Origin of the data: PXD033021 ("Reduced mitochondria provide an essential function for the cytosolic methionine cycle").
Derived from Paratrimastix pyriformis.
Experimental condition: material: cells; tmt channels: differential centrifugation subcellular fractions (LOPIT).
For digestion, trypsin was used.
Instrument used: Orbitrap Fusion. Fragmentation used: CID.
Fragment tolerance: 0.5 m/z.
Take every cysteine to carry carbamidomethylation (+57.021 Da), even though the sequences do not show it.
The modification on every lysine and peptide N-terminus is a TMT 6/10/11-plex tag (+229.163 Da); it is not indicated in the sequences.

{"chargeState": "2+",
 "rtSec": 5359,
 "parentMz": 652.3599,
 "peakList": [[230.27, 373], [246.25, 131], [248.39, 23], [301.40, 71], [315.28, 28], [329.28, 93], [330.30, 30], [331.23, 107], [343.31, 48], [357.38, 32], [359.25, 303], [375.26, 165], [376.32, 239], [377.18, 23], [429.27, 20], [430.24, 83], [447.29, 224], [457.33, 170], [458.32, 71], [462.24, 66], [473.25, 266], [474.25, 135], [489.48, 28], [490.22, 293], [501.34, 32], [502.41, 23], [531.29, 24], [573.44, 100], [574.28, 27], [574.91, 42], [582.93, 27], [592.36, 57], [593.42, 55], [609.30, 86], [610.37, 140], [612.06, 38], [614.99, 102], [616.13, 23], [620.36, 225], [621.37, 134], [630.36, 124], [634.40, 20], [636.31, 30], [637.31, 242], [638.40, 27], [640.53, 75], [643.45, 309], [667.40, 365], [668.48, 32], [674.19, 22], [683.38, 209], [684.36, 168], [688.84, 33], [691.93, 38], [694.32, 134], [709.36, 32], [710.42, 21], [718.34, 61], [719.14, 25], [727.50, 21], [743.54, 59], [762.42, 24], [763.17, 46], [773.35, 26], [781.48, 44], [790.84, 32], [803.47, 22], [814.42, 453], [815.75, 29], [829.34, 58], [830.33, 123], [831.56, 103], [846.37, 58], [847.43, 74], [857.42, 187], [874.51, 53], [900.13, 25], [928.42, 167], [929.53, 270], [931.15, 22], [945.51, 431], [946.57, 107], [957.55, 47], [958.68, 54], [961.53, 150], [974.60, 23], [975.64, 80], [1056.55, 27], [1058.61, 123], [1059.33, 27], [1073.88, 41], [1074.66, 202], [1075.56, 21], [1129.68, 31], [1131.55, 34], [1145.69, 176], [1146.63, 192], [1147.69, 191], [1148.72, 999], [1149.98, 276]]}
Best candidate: EMFGYAK
Confidence: 0.99
Source protein: 26S proteasome regulatory subunit S10B B (PAPYR_4116, A0ABQ8UMN2)
Protein positions: 217-223
Protein's organism: Paratrimastix pyriformis
Precursor neutral mass: 1302.705 Da
Order taken from the database: none
Fragment annotation:
331.23,a1
359.25,b1
376.32,y1
377.18,y1 isotope
429.27,y2-H2O
430.24,y2-NH3
447.29,y2
462.24,a2
473.25,y6^2 or b2-NH3
490.22,b2
592.36,y3-H2O
609.30,a3
610.37,y3
637.31,b3
638.40,b3 isotope
643.45,precursor-H2O^2
667.40,y4
668.48,y4 isotope
694.32,b4
814.42,y5
857.42,b5
928.42,b6
945.51,y6
946.57,y6 isotope